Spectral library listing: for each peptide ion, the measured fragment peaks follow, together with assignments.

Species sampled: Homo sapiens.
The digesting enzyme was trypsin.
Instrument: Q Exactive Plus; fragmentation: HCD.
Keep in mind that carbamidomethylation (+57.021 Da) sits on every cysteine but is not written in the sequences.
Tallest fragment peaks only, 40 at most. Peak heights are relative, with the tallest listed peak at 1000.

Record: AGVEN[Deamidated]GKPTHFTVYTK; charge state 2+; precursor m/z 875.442
Mz=129.102; i=1000; assignment=y1-H2O
Mz=130.086; i=176; assignment=y1-NH3
Mz=145.097; i=194
Mz=147.113; i=357; assignment=y1
Mz=171.076; i=152
Mz=175.119; i=133
Mz=183.112; i=136
Mz=186.123; i=149; assignment=internal GK
Mz=228.134; i=520; assignment=b3
Mz=248.160; i=631; assignment=y2
Mz=270.144; i=195
Mz=283.139; i=200
Mz=301.152; i=155; assignment=internal N[Deamidated]GK
Mz=357.176; i=246; assignment=b4
Mz=394.172; i=149
Mz=411.223; i=675; assignment=y3
Mz=414.233; i=252
Mz=430.190; i=137; assignment=internal EN[Deamidated]GK
Mz=472.205; i=153; assignment=b5
Mz=510.295; i=136; assignment=y4
Mz=547.286; i=236; assignment=y9 2+
Mz=611.338; i=312; assignment=y5
Mz=611.794; i=271; assignment=b12-H2O 2+
Mz=620.798; i=208; assignment=b12 2+
Mz=639.844; i=417; assignment=y11 2+
Mz=661.328; i=172; assignment=b13-H2O 2+
Mz=670.335; i=134; assignment=b13 2+
Mz=683.346; i=143; assignment=internal PTHFTV
Mz=697.359; i=314; assignment=y12 2+
Mz=752.873; i=165; assignment=y13-H2O 2+
Mz=758.409; i=175; assignment=y6
Mz=853.997; i=192
Mz=858.425; i=133
Mz=866.435; i=345; assignment=parent-H2O 2+
Mz=1093.565; i=910; assignment=y9
Mz=1095.536; i=170
Mz=1278.691; i=217; assignment=y11
Mz=1336.628; i=145
Mz=1339.662; i=166; assignment=b13
Mz=1393.709; i=319; assignment=y12
Estimated confidence: very high, 99%